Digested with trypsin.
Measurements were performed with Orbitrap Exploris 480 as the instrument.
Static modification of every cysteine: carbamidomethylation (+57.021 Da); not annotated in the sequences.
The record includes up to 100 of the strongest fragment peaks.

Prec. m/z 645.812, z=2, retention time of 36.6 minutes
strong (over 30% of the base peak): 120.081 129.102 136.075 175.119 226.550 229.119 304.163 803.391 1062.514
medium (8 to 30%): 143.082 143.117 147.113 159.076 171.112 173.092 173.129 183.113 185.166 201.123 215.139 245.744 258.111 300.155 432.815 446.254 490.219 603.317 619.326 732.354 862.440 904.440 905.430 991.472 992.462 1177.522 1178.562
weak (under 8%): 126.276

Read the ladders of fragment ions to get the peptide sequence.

The precursor has m/z 645.812 and charge 2+, which gives a neutral mass of 1289.609 Da.

y series, read from the C-terminus, starting from water plus a proton (19.018):
y1 175.119: +156.101 = R
y2 304.163: +129.044 = E
y(n) 603.317: +299.154 = possibly L/I + W (order not shown)
y(n) 732.354: +129.037 = E
y(n) 803.391: +71.037 = A
y(n) 904.440: +101.049 = T
y(n) 991.472: +87.032 = S
y(n) 1062.514: +71.042 = A
y(n) 1177.522: +115.008 = D
Subtracting the last y ion from MH+: 113.09 = L/I

b ions, from the N-terminus, starting at a proton (1.007):
b2 229.119: +228.112 = possibly D + L/I, or E + V, or M + P (order not shown)
b3 300.155: +71.036 = A

The steps fix LDASTAE[gap 299.154]ER, where a mass stands for residues that they leave open. Mass does not tell L from I, so L stands for either.

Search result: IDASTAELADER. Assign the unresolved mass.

LAD accounts for the 299.154 gap (calc. 299.148).
The whole peptide comes to 1289.610 Da, against 1289.609 measured.

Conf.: very high, 99%
Labelled peaks:
* 175.119 = y1+
* 304.163 = y2+
* 603.317 = y5+
* 732.354 = y6+
* 803.391 = y7+
* 904.440 = y8+
* 991.472 = y9+
* 1062.514 = y10+
* 1177.522 = y11+
* 229.119 = b2+
* 300.155 = b3+
* 201.123 = a2+
* 159.076 = internal-AS
* 173.092 = internal-TA